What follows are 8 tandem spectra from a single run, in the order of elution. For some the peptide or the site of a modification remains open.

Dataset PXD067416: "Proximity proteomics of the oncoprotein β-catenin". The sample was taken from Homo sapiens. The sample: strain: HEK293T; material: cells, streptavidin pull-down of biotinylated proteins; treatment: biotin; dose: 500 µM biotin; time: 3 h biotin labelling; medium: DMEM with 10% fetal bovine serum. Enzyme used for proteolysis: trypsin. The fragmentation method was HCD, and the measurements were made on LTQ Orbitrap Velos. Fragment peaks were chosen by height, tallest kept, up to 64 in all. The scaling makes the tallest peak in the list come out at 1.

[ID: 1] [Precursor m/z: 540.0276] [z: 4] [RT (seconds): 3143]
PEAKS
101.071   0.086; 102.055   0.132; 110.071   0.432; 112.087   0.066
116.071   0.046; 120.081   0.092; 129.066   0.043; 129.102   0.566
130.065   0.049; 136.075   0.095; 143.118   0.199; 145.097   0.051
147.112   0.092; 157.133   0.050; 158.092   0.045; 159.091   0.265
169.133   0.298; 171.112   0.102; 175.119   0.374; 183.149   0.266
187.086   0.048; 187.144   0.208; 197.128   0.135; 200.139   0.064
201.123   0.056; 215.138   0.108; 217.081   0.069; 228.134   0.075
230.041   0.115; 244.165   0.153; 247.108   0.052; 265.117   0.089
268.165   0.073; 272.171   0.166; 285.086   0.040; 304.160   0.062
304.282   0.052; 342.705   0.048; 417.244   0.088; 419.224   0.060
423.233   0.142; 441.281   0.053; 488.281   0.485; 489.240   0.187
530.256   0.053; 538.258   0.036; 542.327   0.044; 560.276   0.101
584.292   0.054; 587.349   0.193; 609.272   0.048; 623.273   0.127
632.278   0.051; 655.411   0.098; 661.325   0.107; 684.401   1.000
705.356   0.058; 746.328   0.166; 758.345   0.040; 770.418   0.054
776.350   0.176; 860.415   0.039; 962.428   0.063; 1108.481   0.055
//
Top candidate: EYKYGAHNYHPLPVALER (prob. 0.90)
Intensity explained: 38%
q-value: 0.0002
Neutral mass: 2156.081 Da
Annotation:
y(1)	175.119
y(2)	304.160
y(3)	417.244
y(4)	488.281
y(5)	587.349
y(6)	684.401
y(6)++	342.705
b(10)++	632.278
y(1)-NH3	158.092
b(9)-H2O	1108.481
a(1)	102.055
a(2)	265.117
internal PVA	268.165
H immonium	110.071
R-NH3 immonium	112.087
Y immonium	136.075
Probably co-isolated: KGESQTDIEITREEDFTR [z=4] - y(3) 423.233, b(5) 530.256, y(4) 538.258, b(7) 746.328

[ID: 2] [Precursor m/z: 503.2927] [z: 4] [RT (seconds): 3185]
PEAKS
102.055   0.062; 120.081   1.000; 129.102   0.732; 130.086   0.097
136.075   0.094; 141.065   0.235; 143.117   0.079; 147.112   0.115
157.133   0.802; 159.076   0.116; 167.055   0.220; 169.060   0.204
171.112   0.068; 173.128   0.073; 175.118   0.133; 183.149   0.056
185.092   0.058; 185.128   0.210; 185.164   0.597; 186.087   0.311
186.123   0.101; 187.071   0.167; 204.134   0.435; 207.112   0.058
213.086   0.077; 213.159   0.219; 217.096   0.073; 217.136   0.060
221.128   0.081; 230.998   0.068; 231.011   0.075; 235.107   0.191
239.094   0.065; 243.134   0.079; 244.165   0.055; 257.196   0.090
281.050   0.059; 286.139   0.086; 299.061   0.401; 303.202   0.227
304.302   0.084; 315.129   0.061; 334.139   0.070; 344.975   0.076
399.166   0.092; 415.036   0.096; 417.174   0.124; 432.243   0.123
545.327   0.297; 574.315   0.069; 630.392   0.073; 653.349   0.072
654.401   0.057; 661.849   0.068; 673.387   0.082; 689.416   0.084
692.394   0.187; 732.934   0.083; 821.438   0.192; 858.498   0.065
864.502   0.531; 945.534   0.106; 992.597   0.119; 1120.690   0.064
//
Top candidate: IVADFSASVKKPHTLLQR (prob. 0.90)
Intensity explained: 28%
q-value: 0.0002
Neutral mass: 2009.142 Da
Annotation:
y(1)	175.118
y(5)	630.392
y(7)	864.502
y(8)	992.597
y(9)	1120.690
y(12)++	689.416
y(13)++	732.934
b(2)	213.159
a(2)	185.164
internal VAD	286.139
internal ADF	334.139
F immonium	120.081
Probably co-isolated: AIETFSGKVELQGK [z=3] - y(1) 147.112, b(2) 185.128, y(2) 204.134, y(5) 574.315, y(6) 673.387, y(8) 858.498, y(9) 945.534

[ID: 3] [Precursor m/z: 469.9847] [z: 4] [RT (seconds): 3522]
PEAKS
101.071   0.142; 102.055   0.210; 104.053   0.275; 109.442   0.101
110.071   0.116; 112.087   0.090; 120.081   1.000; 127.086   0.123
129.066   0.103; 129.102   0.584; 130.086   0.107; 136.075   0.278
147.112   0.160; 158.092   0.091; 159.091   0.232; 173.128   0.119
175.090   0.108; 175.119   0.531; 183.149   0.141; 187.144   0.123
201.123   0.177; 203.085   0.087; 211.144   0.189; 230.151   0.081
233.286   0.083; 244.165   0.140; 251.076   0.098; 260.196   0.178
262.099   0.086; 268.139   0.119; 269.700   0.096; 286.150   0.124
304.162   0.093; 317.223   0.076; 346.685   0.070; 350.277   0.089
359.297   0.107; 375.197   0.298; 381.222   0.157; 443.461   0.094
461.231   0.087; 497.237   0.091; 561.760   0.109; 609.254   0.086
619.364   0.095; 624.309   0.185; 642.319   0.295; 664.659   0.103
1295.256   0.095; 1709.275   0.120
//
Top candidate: ERLQDLEERDAFAER (prob. 0.99)
Intensity explained: 42%
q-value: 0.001
Neutral mass: 1875.910 Da
Annotation:
y(1)	175.119
y(2)	304.162
y(3)	375.197
y(8)++	497.237
y(9)++	561.760
b(2)	286.150
b(5)	642.319
y(1)-NH3	158.092
b(2)-H2O	268.139
b(3)-H2O	381.222
b(5)-H2O	624.309
a(1)	102.055
Q immonium	101.071
R-NH3 immonium	112.087
F immonium	120.081

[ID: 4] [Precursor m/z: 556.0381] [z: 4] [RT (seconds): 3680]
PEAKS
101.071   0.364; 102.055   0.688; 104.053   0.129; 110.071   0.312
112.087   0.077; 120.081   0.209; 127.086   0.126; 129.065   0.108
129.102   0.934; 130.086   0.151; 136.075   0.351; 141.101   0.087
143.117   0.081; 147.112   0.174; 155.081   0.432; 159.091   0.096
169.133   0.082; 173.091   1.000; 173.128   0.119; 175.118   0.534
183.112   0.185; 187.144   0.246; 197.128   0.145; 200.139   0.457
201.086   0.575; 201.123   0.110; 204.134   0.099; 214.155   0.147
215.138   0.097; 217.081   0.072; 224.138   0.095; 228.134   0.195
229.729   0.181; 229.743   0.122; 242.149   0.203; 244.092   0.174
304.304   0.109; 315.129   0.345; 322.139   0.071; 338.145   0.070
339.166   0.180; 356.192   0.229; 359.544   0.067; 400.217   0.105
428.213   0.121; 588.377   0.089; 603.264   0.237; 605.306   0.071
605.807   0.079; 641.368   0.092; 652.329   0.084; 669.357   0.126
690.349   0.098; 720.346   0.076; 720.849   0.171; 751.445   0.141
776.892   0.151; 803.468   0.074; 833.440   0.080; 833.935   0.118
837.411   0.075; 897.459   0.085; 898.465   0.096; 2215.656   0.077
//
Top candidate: AENLQLLTENELHRQQER (prob. 0.90)
Intensity explained: 42%
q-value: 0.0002
Neutral mass: 2220.123 Da
Annotation:
y(1)	175.118
y(9)++	605.306
y(11)++	720.346
y(12)++	776.892
y(13)++	833.440
y(14)++	897.459
b(2)	201.086
b(3)	315.129
b(4)	428.213
b(6)	669.357
b(6)-NH3	652.329
a(2)	173.091
a(4)	400.217
internal NLQ	356.192
Q immonium	101.071
E immonium	102.055
H immonium	110.071
R-NH3 immonium	112.087
y(9)++ M+1	605.807
y(13)++ M+1	833.935

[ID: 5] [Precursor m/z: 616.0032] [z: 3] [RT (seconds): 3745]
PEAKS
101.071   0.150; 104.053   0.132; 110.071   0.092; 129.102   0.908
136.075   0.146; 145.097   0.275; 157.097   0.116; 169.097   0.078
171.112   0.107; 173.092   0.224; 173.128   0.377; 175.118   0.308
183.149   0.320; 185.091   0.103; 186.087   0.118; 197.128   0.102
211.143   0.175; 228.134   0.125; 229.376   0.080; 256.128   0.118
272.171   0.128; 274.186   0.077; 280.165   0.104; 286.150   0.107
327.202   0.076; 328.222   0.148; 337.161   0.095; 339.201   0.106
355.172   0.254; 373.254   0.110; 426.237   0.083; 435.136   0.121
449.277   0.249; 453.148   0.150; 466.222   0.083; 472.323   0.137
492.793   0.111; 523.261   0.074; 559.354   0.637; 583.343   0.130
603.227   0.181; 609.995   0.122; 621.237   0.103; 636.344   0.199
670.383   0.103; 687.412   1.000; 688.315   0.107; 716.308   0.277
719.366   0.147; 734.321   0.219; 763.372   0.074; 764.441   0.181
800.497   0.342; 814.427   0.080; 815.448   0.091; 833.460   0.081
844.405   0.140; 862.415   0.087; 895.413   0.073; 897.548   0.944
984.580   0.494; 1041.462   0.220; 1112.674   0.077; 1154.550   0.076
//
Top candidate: KEGYDLRSDAIPIVAAK (prob. 0.35)
Neutral mass: 1844.988 Da
Annotation:
y(3)++	145.097
y(9)	897.548
y(9)++	449.277
y(10)	984.580
y(10)++	492.793
y(1)-H2O	129.102
Y immonium	136.075

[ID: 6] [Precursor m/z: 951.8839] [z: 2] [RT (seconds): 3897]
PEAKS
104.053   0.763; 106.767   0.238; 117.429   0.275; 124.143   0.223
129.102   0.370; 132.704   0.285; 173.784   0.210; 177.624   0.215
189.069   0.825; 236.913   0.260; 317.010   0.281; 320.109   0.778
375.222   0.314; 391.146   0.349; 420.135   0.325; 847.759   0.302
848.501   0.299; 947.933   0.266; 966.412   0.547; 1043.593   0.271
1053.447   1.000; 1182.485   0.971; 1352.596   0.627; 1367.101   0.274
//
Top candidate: MGMAC(+57.02)GLESGSC(+57.02)SAEDLK (prob. 0.90)
Intensity explained: 67%
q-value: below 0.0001
Neutral mass: 1901.753 Da
Annotation:
y(3)	375.222
y(9)	966.412
y(10)	1053.447
y(11)	1182.485
y(13)	1352.596
b(2)	189.069
b(3)	320.109
b(4)	391.146
y(1)-H2O	129.102
internal GMAC(+57.02)	420.135
M immonium	104.053

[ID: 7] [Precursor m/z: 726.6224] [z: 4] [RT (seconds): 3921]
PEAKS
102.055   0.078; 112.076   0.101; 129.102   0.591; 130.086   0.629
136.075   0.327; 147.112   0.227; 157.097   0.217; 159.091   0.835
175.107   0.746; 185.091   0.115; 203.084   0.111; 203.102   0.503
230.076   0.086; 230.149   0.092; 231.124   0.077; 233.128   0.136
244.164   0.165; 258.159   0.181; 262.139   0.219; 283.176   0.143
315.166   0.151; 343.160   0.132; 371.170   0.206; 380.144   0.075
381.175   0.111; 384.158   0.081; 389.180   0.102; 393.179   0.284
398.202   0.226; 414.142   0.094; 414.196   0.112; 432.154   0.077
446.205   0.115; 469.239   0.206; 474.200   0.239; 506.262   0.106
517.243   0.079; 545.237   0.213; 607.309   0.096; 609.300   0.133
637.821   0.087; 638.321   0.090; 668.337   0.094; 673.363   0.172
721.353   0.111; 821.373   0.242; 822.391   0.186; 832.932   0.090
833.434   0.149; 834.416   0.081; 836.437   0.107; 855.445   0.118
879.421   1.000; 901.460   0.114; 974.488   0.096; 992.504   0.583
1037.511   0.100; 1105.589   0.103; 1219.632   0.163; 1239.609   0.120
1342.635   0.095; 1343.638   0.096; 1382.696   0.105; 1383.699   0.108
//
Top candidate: TTWVTKHAAENPGKYNILGTNTIMDK (prob. 0.99)
Intensity explained: 66%
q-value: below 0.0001
Neutral mass: 2902.460 Da
Annotation:
y(1)	147.112
y(2)	262.139
y(3)	393.179
y(4)	506.262
y(5)	607.309
y(6)	721.353
y(8)	879.421
y(9)	992.504
y(10)	1105.589
y(11)	1219.632
y(12)	1382.696
y(15)++	832.932
b(2)	203.102
b(3)	389.180
b(11)	1239.609
y(1)-H2O	129.102
y(1)-NH3	130.086
y(9)-H2O	974.488
b(2)-H2O	185.091
b(3)-H2O	371.170
b(7)-H2O	836.437
b(15)-NH3++	834.416
a(2)	175.107
internal TK	230.149
internal PGK	283.176
internal PGKYNI	673.363
E immonium	102.055
Y immonium	136.075
W immonium	159.091
y(15)++ M+1	833.434
y(12) M+1	1383.699

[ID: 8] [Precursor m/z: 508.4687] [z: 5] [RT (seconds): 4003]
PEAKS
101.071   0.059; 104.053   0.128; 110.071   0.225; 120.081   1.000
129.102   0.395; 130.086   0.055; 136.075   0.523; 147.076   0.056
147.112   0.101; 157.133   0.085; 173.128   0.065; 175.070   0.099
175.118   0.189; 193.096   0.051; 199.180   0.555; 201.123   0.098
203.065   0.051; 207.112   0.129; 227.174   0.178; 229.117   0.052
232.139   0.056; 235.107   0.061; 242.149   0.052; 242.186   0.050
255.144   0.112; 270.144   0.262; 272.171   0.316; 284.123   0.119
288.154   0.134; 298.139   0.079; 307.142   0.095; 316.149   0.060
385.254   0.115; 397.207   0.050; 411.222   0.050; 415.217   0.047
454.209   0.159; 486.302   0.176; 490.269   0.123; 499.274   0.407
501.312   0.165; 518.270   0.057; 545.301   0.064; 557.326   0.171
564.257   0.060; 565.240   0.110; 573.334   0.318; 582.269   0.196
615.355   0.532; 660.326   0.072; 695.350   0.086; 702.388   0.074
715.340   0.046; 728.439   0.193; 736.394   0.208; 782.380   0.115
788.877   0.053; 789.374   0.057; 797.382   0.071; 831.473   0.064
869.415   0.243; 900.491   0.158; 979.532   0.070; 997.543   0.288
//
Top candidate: FSDLKLNGPQDHSHLLYSTIPR (prob. 0.90)
Intensity explained: 37%
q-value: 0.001
Neutral mass: 2537.307 Da
Annotation:
y(1)	175.118
y(2)	272.171
y(3)	385.254
y(4)	486.302
y(5)	573.334
y(6)	736.394
b(2)	235.107
b(14)++	788.877
y(2)-NH3	255.144
y(7)-H2O	831.473
a(2)	207.112
internal SDL-H2O	298.139
internal SDL	316.149
Q immonium	101.071
H immonium	110.071
F immonium	120.081
Y immonium	136.075
b(14)++ M+1	789.374
Probably co-isolated: LKDSLVSSLQFC(+57.02)K [z=3] - y(1) 147.112, b(2) 242.186, y(2) 307.142, y(3) 454.209, b(5) 557.326, y(4) 582.269, y(5) 695.350, y(6) 782.380, y(7) 869.415